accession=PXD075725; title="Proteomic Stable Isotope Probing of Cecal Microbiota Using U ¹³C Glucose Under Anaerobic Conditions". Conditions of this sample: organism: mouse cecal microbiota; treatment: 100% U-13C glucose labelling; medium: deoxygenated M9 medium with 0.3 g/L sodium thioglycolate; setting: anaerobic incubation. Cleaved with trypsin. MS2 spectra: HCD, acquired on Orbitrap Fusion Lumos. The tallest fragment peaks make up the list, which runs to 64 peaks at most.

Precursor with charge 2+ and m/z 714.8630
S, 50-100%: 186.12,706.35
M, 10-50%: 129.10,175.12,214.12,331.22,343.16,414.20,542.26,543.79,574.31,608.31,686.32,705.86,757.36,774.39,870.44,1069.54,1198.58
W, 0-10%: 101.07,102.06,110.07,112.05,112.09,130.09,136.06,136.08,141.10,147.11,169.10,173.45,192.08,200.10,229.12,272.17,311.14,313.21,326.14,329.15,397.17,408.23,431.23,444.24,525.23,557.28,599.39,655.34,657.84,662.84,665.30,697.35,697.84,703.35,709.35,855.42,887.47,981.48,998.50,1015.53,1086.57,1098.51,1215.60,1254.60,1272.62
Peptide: NVEAQIAENERR
Match confidence: almost certain
Close rivals: none close
Mods: none; Formula: C57H97N21O22; Mass error: -0.2 ppm; Share of listed intensity explained: 81%; Cleavages seen: 10 of 11; Residues whose order the peaks leave open: N9-E10
Marked peaks:
Q immonium 101.07
E immonium 102.06
R-17 immonium 112.09
y1 175.12
a2 186.12
AQ internal 200.10
b2 214.12
VE internal 229.12
EAQ-18 internal 311.14
y2-18 313.21
b3-17 326.14
EAQ internal 329.15
y2 331.22
b3 343.16
b4-17 397.17
b4 414.20
y7(2+) 444.24
b5-17 525.23
b5 542.26
y9(2+) 543.79
y4-17 557.28
y4 574.31
y10(2+) 608.31
b6 655.34
y11(2+) 657.84
y5-17 686.32
y5 703.35
parent-18(2+) 705.86
parent-17(2+) 706.35
b7-17 709.35
y6-17 757.36
y6 774.39
b8 855.42
y7-17 870.44
y7 887.47
y8-17 998.50
y8 1015.53
y9-17 1069.54
y9 1086.57
b10 1098.51
y10-17 1198.58
y10 1215.60
b11 1254.60